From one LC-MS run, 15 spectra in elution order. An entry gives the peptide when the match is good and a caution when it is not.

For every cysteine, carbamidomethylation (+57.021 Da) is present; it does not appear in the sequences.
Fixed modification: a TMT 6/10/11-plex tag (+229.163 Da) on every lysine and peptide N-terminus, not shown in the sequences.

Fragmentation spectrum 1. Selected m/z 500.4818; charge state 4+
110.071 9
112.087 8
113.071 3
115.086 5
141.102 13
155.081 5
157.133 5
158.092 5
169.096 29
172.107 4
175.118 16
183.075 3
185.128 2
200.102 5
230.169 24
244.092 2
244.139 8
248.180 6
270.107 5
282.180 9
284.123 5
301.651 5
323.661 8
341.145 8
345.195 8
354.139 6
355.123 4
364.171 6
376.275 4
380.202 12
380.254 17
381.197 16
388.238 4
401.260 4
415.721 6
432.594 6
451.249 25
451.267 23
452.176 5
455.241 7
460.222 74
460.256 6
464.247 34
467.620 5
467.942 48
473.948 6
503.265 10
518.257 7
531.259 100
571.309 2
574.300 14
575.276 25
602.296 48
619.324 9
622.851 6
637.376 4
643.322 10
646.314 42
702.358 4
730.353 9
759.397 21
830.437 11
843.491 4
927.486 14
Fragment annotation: imm H at 110.071, imm R-17 at 112.087, int(PA-28) at 141.102, int(AL-28) at 157.133, y1-17 at 158.092, int(PA) at 169.096, int(AQ-28) at 172.107, y1 at 175.118, int(AL) at 185.128, int(AQ) at 200.102, cleaved tag at 230.169, int(AGD) at 244.092, y2-98 at 244.139, int(GDP) at 270.107, int(PAL) at 282.180, int(DPA) at 284.123, y6-98(2+) at 323.661, int(AGDP) at 341.145, b1 at 345.195, y7-98(2+) at 380.202, y3-98 at 381.197, y8-98(2+) at 415.721, b2 at 460.222, y9-98(2+) at 464.247, a3 at 503.265, y4-98 at 518.257, b3 at 531.259, a4 at 574.300, y5-98 at 575.276, b4 at 602.296, y6-98 at 646.314, a5 at 702.358, b5 at 730.353, y7-98 at 759.397, y8-98 at 830.437, y9-98 at 927.486
Rank 1: DDAAQAGDPALAGHHS(+79.97)R as its M+1 isotope (very high, 99%)
Backbone bonds with an ion: 6 of 16

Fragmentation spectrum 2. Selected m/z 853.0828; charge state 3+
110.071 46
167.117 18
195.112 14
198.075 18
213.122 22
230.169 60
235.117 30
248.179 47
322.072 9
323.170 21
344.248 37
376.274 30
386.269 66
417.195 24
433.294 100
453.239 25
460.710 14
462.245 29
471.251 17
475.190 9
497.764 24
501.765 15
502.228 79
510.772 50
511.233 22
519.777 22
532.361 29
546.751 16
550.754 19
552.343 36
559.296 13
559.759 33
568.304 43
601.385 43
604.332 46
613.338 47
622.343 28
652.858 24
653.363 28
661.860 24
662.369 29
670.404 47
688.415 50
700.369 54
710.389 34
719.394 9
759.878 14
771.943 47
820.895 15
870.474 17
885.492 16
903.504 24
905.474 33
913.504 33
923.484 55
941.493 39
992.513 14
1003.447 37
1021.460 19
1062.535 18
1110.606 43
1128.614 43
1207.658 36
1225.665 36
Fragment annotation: cleaved tag at 230.169, int(PPQ) at 323.170, y1 at 376.274, b1 at 386.269, y2 at 433.294, b8-98(2+) at 471.251, b8-18(2+) at 511.233, b9-98(2+) at 519.777, y3 at 532.361, b3-18 at 552.343, b9-18(2+) at 559.759, b10-98(2+) at 568.304, y4-98 at 601.385, y10-98(2+) at 613.338, y11-98(2+) at 661.860, y5-98 at 688.415, y12-98(2+) at 710.389, y7-98 at 903.504, b8-98 at 941.493, b8-18 at 1021.460, y9-98 at 1128.614, y10-98 at 1225.665
Rank 1: RPSGSGST(+79.97)PPPPQSQSS(+79.97)VGK as its M+1 isotope (low, 55%) / RPSGSGS(+79.97)TPPPPQSQSS(+79.97)VGK as its M+1 isotope (very low, 15%) / RPSGS(+79.97)GSTPPPPQSQSS(+79.97)VGK as its M+1 isotope (very low, 10%) / RPS(+79.97)GSGSTPPPPQSQSS(+79.97)VGK as its M+1 isotope (very low, 10%)

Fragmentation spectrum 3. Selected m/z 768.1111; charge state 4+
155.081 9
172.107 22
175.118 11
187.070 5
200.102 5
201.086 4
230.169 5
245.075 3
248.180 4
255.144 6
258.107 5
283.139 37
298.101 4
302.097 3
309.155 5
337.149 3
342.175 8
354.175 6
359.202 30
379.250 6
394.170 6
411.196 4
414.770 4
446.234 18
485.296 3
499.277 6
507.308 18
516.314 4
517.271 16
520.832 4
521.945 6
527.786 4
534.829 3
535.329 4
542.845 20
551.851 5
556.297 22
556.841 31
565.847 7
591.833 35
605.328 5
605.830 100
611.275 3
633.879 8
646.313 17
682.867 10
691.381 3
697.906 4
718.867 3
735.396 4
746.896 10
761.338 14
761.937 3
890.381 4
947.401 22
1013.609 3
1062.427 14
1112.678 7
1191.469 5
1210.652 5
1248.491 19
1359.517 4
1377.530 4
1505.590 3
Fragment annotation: int(PG) at 155.081, int(QA-28) at 172.107, y1 at 175.118, int(EG) at 187.070, int(QA) at 200.102, int(AE) at 201.086, cleaved tag at 230.169, int(ED) at 245.075, int(GAE) at 258.107, int(PGQ) at 283.139, int(GED) at 302.097, y3-17 at 342.175, int(PGQA) at 354.175, y3 at 359.202, b3-98(2+) at 379.250, int(PGQAG) at 411.196, b4-98(2+) at 414.770, y4 at 446.234, b5(2+) at 499.277, b7-98(2+) at 507.308, y5 at 517.271, b6(2+) at 527.786, b7(2+) at 556.297, b8-98(2+) at 556.841, b8(2+) at 605.830, b10-98(2+) at 633.879, y6 at 646.313, b10(2+) at 682.867, b11-98(2+) at 697.906, b11(2+) at 746.896, y7 at 761.338, b13-98(2+) at 761.937, y8 at 890.381, y9 at 947.401, b7-98 at 1013.609, y10 at 1062.427, b8-98 at 1112.678, y11 at 1191.469, b8 at 1210.652, y12 at 1248.491, y13-18 at 1359.517, y13 at 1377.530, y15 at 1505.590
Rank 1: KTS(+79.97)AAGGVPGQAGAEGEDGEDEASPSR as its M+1 isotope (low, 60%) / KT(+79.97)SAAGGVPGQAGAEGEDGEDEASPSR as its M+1 isotope (very low, 35%)

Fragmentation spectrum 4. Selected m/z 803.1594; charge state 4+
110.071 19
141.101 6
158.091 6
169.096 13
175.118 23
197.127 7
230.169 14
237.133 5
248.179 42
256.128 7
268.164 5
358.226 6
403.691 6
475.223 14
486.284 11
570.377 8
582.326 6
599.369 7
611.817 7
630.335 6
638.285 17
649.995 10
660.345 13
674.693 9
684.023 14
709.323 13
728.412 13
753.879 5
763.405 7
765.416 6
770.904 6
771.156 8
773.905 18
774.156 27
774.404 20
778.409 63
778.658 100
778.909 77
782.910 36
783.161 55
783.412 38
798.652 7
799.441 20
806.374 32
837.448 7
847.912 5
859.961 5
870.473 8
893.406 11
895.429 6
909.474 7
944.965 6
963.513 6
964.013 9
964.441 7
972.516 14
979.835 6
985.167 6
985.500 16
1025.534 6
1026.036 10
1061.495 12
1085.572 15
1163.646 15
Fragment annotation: y1-17 at 158.091, y1 at 175.118, cleaved tag at 230.169, y13(2+) at 582.326, y28(4+) at 660.345, y24(3+) at 765.416, precursor-98(4+) at 778.409, precursor-98(4+) 13C at 778.658, precursor-98(4+) 13C2 at 778.909, precursor-17(4+) at 798.652, y9 at 799.441, b16-98(2+) at 847.912, y19(2+) at 859.961, y10 at 870.473, y21-18(2+) at 963.513, y21-17(2+) at 964.013, y21(2+) at 972.516, y13 at 1163.646
Rank 1: SS(+79.97)SEGTGPPRPQSSGAPRPPVAPVAGGVGSR as its M+1 isotope (very low, 25%) / S(+79.97)SSEGTGPPRPQSSGAPRPPVAPVAGGVGSR as its M+1 isotope (very low, 25%) / SSS(+79.97)EGTGPPRPQSSGAPRPPVAPVAGGVGSR as its M+1 isotope (very low, 25%)

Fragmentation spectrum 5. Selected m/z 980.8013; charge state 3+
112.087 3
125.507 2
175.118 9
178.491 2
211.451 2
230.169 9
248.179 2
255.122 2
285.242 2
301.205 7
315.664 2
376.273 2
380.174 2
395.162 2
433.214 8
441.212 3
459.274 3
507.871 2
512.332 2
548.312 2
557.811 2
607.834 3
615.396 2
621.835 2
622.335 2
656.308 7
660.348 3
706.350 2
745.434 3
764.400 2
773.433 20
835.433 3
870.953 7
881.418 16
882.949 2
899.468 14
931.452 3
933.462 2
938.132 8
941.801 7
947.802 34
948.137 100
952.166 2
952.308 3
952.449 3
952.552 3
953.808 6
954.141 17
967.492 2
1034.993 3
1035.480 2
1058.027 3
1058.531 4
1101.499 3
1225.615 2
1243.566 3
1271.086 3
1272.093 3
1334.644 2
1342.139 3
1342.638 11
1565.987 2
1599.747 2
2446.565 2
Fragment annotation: imm R-17 at 112.087, y1 at 175.118, cleaved tag at 230.169, b1 at 301.205, y5 at 433.214, y11-98(2+) at 441.212, b3 at 459.274, b10-18(2+) at 548.312, b11(2+) at 621.835, b11(2+) 13C at 622.335, y8-98 at 656.308, b6 at 660.348, a7 at 745.434, b14(2+) at 764.400, b7 at 773.433, b16(2+) at 835.433, b17(2+) at 870.953, y11-98 at 881.418, b18(2+) at 899.468, precursor-98(3+) at 947.802, precursor-98(3+) 13C at 948.137, y23-98(2+) at 1034.993, b21(2+) at 1058.027, b21(2+) 13C at 1058.531, y13-98 at 1101.499, y15-98 at 1243.566, y19-98 at 1599.747
Rank 1: ASASGGIPSREPSTAAAGYPGAPGS(+79.97)GGGSR as its M+1 isotope (high, 95%)
Backbone bonds with an ion: 12 of 29

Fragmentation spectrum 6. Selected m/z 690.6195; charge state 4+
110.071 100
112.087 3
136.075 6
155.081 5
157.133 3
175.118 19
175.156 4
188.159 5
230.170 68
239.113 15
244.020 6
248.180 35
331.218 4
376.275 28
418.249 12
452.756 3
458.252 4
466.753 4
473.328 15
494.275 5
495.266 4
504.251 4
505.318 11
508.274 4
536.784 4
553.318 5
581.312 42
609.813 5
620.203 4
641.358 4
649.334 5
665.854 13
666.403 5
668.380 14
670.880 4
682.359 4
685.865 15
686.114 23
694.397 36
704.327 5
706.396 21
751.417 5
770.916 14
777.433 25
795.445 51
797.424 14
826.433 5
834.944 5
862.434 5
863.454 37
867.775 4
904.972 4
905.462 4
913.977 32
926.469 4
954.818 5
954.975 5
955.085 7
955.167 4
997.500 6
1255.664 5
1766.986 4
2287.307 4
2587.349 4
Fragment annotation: imm H at 110.071, imm Y at 136.075, cleaved tag at 230.170, int(TH) at 239.113, b1 at 331.218, y1 at 376.275, b2 at 418.249, b6(2+) at 466.753, y2 at 505.318, b7-18(2+) at 508.274, b8-18(2+) at 536.784, a3 at 553.318, b3 at 581.312, b9(2+) at 609.813, a4 at 666.403, y3 at 668.380, precursor-18(4+) at 685.865, precursor-17(4+) at 686.114, b4 at 694.397, y8(2+) at 706.396, y9(2+) at 770.916, b5-18 at 777.433, b5 at 795.445, y4 at 797.424, y10-17(2+) at 826.433, y10(2+) at 834.944, y11(2+) at 863.454, y12-18(2+) at 904.972, y12-17(2+) at 905.462, y12(2+) at 913.977, y5 at 926.469, y6 at 997.500
Rank 1: TSYITHTGQEGKAEEYEK as its M+1 isotope (very high, 99%)
Backbone bonds with an ion: 16 of 17

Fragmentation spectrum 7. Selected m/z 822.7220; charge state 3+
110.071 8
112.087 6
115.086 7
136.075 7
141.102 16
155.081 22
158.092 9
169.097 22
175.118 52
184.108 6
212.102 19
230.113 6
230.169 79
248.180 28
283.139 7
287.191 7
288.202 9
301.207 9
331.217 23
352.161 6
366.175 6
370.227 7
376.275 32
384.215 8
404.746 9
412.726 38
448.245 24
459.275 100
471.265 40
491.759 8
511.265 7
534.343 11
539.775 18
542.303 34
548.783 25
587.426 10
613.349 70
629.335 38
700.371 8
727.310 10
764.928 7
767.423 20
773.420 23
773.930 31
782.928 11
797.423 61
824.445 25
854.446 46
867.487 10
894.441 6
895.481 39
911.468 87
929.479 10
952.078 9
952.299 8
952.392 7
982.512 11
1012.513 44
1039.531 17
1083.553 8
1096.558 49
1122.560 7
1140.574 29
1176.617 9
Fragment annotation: imm R-17 at 112.087, int(PA-28) at 141.102, int(PG) at 155.081, y1-17 at 158.092, int(PA) at 169.097, y1 at 175.118, int(GPG) at 212.102, int(GAT) at 230.113, cleaved tag at 230.169, int(QPG) at 283.139, y2 at 288.202, b1 at 331.217, int(PGPGG) at 366.175, b2 at 459.275, y5-98 at 471.265, y6-98 at 542.303, b4 at 613.349, y7-98 at 629.335, y8-98 at 700.371, y7 at 727.310, b6 at 767.423, y9-98 at 797.423, b7 at 824.445, y10-98 at 854.446, a8 at 867.487, b8 at 895.481, y11-98 at 911.468, b9 at 982.512, y12-98 at 1012.513, b10 at 1039.531, y13-98 at 1083.553, b11 at 1096.558, y14-98 at 1140.574
Rank 1: TQPGPGGASGGMGATGGPASAGGS(+79.97)LR as its M+1 isotope (very high, 99%)
Backbone bonds with an ion: 12 of 25

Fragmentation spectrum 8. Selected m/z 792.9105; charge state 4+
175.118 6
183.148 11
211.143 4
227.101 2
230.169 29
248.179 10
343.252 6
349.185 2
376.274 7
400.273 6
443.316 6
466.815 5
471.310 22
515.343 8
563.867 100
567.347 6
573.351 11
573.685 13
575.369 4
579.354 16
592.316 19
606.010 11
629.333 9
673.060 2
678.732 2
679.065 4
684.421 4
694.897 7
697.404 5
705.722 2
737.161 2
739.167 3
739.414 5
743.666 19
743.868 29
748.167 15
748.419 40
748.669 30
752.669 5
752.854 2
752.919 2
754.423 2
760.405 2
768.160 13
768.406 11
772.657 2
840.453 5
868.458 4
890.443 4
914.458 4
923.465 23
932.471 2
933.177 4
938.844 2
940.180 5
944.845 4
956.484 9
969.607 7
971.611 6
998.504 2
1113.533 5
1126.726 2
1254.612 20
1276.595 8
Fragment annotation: cleaved tag at 230.169, b1 at 343.252, y1 at 376.274, b2 at 400.273, a3 at 443.316, y5(2+) at 466.815, b3 at 471.310, y6(2+) at 515.343, y7(2+) at 563.867, y4 at 575.369, y13(3+) at 606.010, y10-98(2+) at 684.421, b5 at 697.404, b6 at 754.423, precursor-98(4+) at 768.160, precursor-98(4+) 13C at 768.406, b8 at 956.484, y7 at 1126.726, b12-98 at 1254.612
Rank 1: LGAPEGSDGSAT(+79.97)PPRAST(+79.97)PPKGAAK as its M+1 isotope (low, 55%) / LGAPEGSDGS(+79.97)ATPPRAST(+79.97)PPKGAAK as its M+1 isotope (very low, 20%) / LGAPEGSDGSAT(+79.97)PPRAS(+79.97)TPPKGAAK as its M+1 isotope (very low, 15%)

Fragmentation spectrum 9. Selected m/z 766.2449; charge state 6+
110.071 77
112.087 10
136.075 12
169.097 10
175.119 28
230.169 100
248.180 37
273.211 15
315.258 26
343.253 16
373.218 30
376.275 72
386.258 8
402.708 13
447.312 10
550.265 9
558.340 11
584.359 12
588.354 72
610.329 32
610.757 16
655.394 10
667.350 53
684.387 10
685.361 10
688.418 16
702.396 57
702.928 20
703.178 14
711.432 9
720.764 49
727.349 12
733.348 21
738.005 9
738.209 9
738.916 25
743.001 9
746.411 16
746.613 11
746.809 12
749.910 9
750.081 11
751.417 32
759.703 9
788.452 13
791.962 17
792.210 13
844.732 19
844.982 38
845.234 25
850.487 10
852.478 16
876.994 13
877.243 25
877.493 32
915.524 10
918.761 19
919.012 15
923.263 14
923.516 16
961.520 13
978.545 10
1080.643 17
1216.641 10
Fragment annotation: imm H at 110.071, imm R-17 at 112.087, y1 at 175.119, cleaved tag at 230.169, a1 at 315.258, b1 at 343.253, y3 at 373.218, y8-98(2+) at 402.708, int(KPE) at 584.359, y6-98 at 610.329, y7-98 at 667.350, b15(3+) at 720.764, b11(2+) at 738.916, b12(2+) at 788.452, b13(2+) at 852.478, b15(2+) at 1080.643
Rank 1: LVRPHQIMSGQVQVKPPPKPEEPDEPSHGPAS(+79.97)PTR as its M+2 isotope (moderate, 80%)

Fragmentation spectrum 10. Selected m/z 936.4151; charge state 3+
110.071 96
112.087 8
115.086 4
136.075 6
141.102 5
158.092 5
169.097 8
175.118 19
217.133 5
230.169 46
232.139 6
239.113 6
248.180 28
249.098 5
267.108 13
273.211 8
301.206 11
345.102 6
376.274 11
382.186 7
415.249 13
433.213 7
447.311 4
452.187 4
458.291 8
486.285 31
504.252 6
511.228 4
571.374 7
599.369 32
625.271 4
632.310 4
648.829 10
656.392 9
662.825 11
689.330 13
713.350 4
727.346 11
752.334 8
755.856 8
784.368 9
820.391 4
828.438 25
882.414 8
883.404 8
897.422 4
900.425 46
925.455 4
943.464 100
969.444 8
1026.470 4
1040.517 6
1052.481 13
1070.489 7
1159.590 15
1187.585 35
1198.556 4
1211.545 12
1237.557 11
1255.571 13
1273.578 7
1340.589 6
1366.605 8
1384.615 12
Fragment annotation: imm H at 110.071, imm R-17 at 112.087, y1-17 at 158.092, y1 at 175.118, cleaved tag at 230.169, y2 at 232.139, int(HE-28) at 239.113, int(HE-18) at 249.098, int(HE) at 267.108, a1 at 273.211, b1 at 301.206, int(GGDD) at 345.102, int(PFH) at 382.186, b2 at 415.249, y5 at 433.213, a3 at 458.291, b3 at 486.285, y6 at 504.252, int(PFHE) at 511.228, a4 at 571.374, b4 at 599.369, int(PFHEGG) at 625.271, y8 at 632.310, b5 at 656.392, b11(2+) at 662.825, y9 at 689.330, b12(2+) at 727.346, b13(2+) at 755.856, b14(2+) at 784.368, b7 at 828.438, y11-18 at 882.414, y11-17 at 883.404, y11 at 900.425, b8-18 at 925.455, b8 at 943.464, y12-98 at 969.444, b9 at 1040.517, y13-98 at 1070.489, a10 at 1159.590, b10 at 1187.585, y15-98 at 1198.556, y16-98 at 1255.571, y17-98 at 1384.615
Rank 1: ANAIGGDDPFHEGGATS(+79.97)PNGGAAGGSGR as its M+1 isotope (very high, 98%)
Backbone bonds with an ion: 20 of 27

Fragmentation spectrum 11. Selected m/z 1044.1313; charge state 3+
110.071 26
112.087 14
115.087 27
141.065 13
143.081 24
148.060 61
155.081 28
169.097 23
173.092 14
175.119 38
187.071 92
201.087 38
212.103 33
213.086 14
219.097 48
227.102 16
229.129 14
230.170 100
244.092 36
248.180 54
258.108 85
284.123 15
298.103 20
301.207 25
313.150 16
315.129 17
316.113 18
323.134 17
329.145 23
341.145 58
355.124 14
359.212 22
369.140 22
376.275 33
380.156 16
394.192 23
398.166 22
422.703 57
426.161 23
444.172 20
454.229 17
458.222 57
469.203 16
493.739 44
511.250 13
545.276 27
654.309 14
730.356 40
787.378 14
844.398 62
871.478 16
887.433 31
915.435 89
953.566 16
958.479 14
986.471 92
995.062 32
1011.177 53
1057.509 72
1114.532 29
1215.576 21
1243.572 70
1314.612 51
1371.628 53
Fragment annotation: y1 at 148.060, y2-18 at 201.087, int(GPG) at 212.103, y2 at 219.097, cleaved tag at 230.170, int(GEG) at 244.092, int(AGE) at 258.108, int(EGE-18) at 298.103, int(EGQ) at 315.129, int(EGE) at 316.113, int(AAGE) at 329.145, int(PGGE) at 341.145, b1 at 359.212, int(PGGEL) at 454.229, b3 at 545.276, b5 at 730.356, b6 at 787.378, b7 at 844.398, b8 at 915.435, a9 at 958.479, b9 at 986.471, b10 at 1057.509, b11 at 1114.532, a12 at 1215.576, b12 at 1243.572, b13 at 1314.612, b14 at 1371.628
Rank 1: EGEGQGGAAAGEAGPGGELAEGEGEAGEGEAAE as its M+1 isotope (high, 90%)
Backbone bonds with an ion: 14 of 32

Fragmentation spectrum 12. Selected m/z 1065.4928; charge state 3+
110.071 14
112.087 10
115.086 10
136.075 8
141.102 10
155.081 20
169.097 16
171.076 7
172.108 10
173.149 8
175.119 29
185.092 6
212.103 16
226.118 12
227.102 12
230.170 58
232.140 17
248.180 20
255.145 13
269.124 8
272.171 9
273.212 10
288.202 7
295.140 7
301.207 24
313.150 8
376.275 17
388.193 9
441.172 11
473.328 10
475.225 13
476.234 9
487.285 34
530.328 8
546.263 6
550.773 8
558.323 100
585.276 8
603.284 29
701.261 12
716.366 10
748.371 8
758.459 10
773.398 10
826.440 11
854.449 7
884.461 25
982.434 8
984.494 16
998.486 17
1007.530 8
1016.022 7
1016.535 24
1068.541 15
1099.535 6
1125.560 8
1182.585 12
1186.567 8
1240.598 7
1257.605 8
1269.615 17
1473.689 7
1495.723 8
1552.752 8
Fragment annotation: imm R-17 at 112.087, int(AP-28) at 141.102, int(PG) at 155.081, int(AP) at 169.097, y1 at 175.119, int(PS) at 185.092, int(GPG) at 212.103, int(APG) at 226.118, cleaved tag at 230.170, y2 at 232.140, int(PGN) at 269.124, a1 at 273.212, b1 at 301.207, int(PGAS) at 313.150, y4-98 at 388.193, int(PGNGD) at 441.172, y5-98 at 475.225, b2 at 487.285, a3 at 530.328, y6-98 at 546.263, b3 at 558.323, y7-98 at 603.284, y7 at 701.261, y8-98 at 716.366, b6 at 826.440, y10-98 at 884.461, y10 at 982.434, b8 at 998.486, y12-98 at 1068.541, b9 at 1099.535, y13-98 at 1125.560, y14-98 at 1182.585, b10 at 1186.567, b11 at 1257.605, y15-98 at 1269.615
Rank 1: AWAPGNGDTSASAGAGPGASGGPSPALGASSS(+79.97)GR as its M+2 isotope (low, 60%) / AWAPGNGDTSASAGAGPGASGGPSPALGASS(+79.97)SGR as its M+2 isotope (very low, 30%) / AWAPGNGDTSASAGAGPGASGGPSPALGAS(+79.97)SSGR as its M+2 isotope (very low, 5%)

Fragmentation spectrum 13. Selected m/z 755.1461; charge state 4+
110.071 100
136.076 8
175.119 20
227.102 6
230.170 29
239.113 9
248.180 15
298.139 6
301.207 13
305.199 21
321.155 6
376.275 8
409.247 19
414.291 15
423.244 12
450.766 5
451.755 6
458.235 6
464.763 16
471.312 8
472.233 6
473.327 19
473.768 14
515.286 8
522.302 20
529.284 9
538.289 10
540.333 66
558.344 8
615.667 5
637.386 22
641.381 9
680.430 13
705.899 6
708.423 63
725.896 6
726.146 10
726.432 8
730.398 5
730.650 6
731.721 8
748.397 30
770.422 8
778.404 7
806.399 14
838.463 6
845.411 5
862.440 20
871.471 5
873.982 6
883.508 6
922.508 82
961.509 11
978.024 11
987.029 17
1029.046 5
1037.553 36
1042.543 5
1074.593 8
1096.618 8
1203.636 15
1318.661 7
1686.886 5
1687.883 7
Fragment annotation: imm H at 110.071, imm Y at 136.076, y1 at 175.119, int(EP) at 227.102, cleaved tag at 230.170, int(HT) at 239.113, int(EPA) at 298.139, b1 at 301.207, y2-17 at 321.155, b2 at 414.291, b7-98(2+) at 423.244, b3 at 471.312, b7(2+) at 472.233, b8-98(2+) at 473.768, y4 at 522.302, y9-17(2+) at 529.284, b9-98(2+) at 538.289, b4-98 at 540.333, b5-98 at 637.386, int(PAKD) at 641.381, b6-98 at 708.423, precursor-98(4+) at 730.398, precursor-98(4+) 13C at 730.650, y6 at 748.397, int(PAKDE) at 770.422, a6 at 778.404, b6 at 806.399, y12(2+) at 838.463, y7-17 at 845.411, y7 at 862.440, y13(2+) at 873.982, int(PAKDEL) at 883.508, y14(2+) at 922.508, y8 at 961.509, y15-18(2+) at 978.024, y15(2+) at 987.029, y16-17(2+) at 1029.046, y16(2+) at 1037.553, y9 at 1074.593, y10 at 1203.636, y11 at 1318.661
Rank 1: ALGS(+79.97)PAHTEPAKDELVNPEALYR as its M+1 isotope (very high, 99%)
Backbone bonds with an ion: 17 of 22

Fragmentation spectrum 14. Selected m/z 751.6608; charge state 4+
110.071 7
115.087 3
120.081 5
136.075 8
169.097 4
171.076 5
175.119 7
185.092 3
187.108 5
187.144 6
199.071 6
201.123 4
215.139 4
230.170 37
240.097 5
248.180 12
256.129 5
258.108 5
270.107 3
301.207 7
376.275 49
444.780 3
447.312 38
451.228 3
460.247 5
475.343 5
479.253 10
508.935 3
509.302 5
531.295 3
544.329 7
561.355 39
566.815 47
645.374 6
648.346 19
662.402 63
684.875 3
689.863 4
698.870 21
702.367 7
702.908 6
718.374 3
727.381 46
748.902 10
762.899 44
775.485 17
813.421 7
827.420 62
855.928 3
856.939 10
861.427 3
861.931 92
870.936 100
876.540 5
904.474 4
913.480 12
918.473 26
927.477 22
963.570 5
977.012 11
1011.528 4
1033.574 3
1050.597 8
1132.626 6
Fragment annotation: imm Y at 136.075, int(VS-18) at 169.097, int(VS) at 187.108, int(TL-28) at 187.144, int(SI) at 201.123, int(TL) at 215.139, cleaved tag at 230.170, int(GAE-18) at 240.097, int(GAE) at 258.108, b1 at 301.207, y1 at 376.275, b4(2+) at 444.780, y2 at 447.312, b5(2+) at 509.302, b3 at 531.295, y3-17 at 544.329, y3 at 561.355, b6(2+) at 566.815, y4-17 at 645.374, b7(2+) at 648.346, y4 at 662.402, b8-18(2+) at 689.863, b8(2+) at 698.870, b9-18(2+) at 718.374, b9(2+) at 727.381, b10(2+) at 762.899, y5 at 775.485, b11(2+) at 827.420, b12-18(2+) at 861.931, b12(2+) at 870.936, y6 at 876.540, b13-18(2+) at 918.473, b13(2+) at 927.477, y7 at 963.570, b14(2+) at 977.012, b15-18(2+) at 1011.528, y8-17 at 1033.574, y8 at 1050.597, b6 at 1132.626
Rank 1: ATEKEDYTGAESIVSSTLTNAK as its M+1 isotope (very high, 99%)
Backbone bonds with an ion: 20 of 21

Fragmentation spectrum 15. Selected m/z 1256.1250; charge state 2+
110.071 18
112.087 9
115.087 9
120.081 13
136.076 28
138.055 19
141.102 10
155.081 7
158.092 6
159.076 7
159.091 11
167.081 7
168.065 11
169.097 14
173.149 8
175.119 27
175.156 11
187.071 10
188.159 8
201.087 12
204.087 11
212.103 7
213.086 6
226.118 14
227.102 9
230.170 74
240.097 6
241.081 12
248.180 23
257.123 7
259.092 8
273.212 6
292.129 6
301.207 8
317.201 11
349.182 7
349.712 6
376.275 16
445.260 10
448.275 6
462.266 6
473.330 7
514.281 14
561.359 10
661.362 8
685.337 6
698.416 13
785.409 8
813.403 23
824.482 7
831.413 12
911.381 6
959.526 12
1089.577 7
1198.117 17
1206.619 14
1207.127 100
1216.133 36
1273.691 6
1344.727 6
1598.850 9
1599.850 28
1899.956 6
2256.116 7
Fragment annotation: imm R-17 at 112.087, y1-17 at 158.092, y1 at 175.119, cleaved tag at 230.170, b1 at 317.201, y3 at 349.182, b2 at 445.260, y4 at 462.266, b3-98 at 514.281, y6 at 661.362, b7-98 at 813.403, b7 at 911.381, y9 at 959.526, y16 at 1598.850, y16 13C at 1599.850
Rank 1: SQS(+79.97)GGGQPSAAALEAQVAQLSSR as its M+2 isotope (high, 90%)
Backbone bonds with an ion: 8 of 22

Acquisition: Organism: Chlamydomonas reinhardtii. The study asks how the kinase CDKL5 (LF5) is activated by LF2 and how its loss changes cilia in Chlamydomonas. Purified flagella from wild type and lf5 mutant cells, along with CDKL5 mutant and rescued strains, were compared by TMT-labelled proteomics and phosphoproteomics. Each run holds a TMT mix of several strains. Protein cleavage by trypsin. Peptides were fragmented with HCD.